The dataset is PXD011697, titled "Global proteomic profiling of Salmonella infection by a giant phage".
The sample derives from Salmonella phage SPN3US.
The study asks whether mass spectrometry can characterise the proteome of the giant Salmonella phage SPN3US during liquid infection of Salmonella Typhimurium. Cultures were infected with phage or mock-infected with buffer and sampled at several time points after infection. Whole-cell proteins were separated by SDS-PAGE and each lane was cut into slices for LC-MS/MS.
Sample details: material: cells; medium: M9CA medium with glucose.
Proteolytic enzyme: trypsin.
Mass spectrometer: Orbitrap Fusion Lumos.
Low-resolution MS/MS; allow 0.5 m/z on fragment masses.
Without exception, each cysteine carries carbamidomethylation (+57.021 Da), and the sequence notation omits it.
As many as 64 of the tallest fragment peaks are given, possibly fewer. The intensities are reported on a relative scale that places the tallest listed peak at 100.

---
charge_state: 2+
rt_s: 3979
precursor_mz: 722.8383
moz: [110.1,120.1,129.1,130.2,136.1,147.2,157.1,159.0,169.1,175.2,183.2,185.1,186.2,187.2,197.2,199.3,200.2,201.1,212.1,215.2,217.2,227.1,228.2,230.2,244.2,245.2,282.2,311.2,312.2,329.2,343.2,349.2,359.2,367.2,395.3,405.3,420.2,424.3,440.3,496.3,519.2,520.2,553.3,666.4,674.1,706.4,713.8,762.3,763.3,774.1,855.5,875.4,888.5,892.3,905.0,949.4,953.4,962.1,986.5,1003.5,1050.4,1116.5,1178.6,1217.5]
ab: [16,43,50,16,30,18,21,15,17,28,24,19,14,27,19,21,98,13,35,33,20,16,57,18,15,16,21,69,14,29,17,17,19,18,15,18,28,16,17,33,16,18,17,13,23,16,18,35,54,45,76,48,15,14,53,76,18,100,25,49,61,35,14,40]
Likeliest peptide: (pyro)-QVALTGEGWDTER (0.99)
PTMs: cyclisation to pyroglutamate on the N-terminus
Formula: C62H93N17O23
Calculated monoisotopic mass: 1443.6630 Da
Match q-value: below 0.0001
Peak annotations:
| m/z | ion |
|---|---|
| 157.1 | y1-H2O |
| 159.0 | Imm-W |
| 175.2 | y1 |
| 183.2 | a2 |
| 282.2 | b3 |
| 367.2 | a4 |
| 395.3 | b4 |
| 405.3 | y3 |
| 496.3 | b5 |
| 520.2 | y4 |
| 553.3 | b6 |
| 706.4 | y5 |
| 713.8 | prec-H2O^2+ |
| 763.3 | y6 |
| 892.3 | y7 |
| 949.4 | y8 |
| 1050.4 | y9 |